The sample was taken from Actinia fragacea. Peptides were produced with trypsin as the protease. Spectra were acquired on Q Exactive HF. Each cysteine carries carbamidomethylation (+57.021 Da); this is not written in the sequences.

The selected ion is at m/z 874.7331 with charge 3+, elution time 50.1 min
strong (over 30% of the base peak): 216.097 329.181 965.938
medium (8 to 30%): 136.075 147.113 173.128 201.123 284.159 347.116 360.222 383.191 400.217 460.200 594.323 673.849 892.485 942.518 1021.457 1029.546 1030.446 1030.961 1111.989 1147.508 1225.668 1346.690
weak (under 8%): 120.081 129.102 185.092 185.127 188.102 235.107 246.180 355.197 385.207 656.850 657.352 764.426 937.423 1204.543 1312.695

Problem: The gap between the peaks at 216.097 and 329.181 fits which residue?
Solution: The gap is 113.084, which matches leucine or isoleucine (L/I), residue mass 113.084.

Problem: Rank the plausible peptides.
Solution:
1) TNIAYEGSEDDDSPVHGAAVSFNVK: 99%

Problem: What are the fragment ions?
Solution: 147.113 (y1) | 246.180 (y2) | 360.222 (y3) | 594.323 (y5) | 764.426 (y7) | 892.485 (y9) | 1029.546 (y10) | 1225.668 (y12) | 1312.695 (y13) | 656.850 (y13²⁺) | 937.423 (y18²⁺) | 965.938 (y19²⁺) | 1111.989 (y21²⁺) | 1147.508 (y22²⁺) | 216.097 (b2) | 329.181 (b3) | 400.217 (b4) | 129.102 (y1-H2O) | 1021.457 (y20-H2O²⁺) | 383.191 (b4-NH3) | 188.102 (a2) | 185.092 (internal SP) | 185.127 (internal IA) | 235.107 (internal AY) | 284.159 (internal SPV) | 120.081 (imm F) | 136.075 (imm Y) | 657.352 (y13²⁺ isotope)